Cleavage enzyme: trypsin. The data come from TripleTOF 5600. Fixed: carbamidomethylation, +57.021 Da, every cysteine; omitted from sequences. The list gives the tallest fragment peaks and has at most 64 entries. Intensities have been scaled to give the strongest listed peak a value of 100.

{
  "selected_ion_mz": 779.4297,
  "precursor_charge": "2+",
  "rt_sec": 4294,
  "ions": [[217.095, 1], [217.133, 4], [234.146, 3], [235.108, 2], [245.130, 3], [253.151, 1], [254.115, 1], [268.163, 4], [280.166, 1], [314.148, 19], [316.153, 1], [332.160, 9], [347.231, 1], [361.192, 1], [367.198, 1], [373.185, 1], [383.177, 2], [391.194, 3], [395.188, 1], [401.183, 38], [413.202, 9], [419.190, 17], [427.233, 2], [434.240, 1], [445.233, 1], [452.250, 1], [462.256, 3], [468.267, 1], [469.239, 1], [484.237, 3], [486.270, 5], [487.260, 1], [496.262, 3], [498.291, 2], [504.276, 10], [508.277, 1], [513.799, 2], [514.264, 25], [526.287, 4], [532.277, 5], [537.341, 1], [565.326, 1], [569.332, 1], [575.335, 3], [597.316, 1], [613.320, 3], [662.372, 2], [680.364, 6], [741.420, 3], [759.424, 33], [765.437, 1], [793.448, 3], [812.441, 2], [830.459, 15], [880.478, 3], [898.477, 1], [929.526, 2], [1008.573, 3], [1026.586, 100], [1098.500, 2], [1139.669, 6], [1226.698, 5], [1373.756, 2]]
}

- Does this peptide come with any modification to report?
  No.

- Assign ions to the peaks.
  m/z 217.10: FS-18 internal
m/z 217.13: PF-28 internal
m/z 234.15: y2
m/z 235.11: FS internal
m/z 245.13: PF internal
m/z 268.16: PVA internal
m/z 314.15: b3-18
m/z 316.15: SLD internal
m/z 332.16: b3
m/z 347.23: y3
m/z 391.19: a4
m/z 401.18: b4-18
m/z 413.20: PSLD internal
m/z 419.19: b4
m/z 445.23: y4-17
m/z 452.25: PVAPS internal
m/z 462.26: y4
m/z 513.80: y10^2+
m/z 514.26: b5-18
m/z 526.29: PSLDL internal
m/z 532.28: b5
m/z 575.34: y5
m/z 613.32: PSLDLS internal
m/z 662.37: y6
m/z 741.42: y7-18
m/z 759.42: y7
m/z 812.44: y8-18
m/z 830.46: y8
m/z 929.53: y9
m/z 1008.57: y10-18
m/z 1026.59: y10
m/z 1139.67: y11
m/z 1226.70: y12
m/z 1373.76: y13

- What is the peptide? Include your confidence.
  SPFSIPVAPSLDLSK
Est. probability: 0.99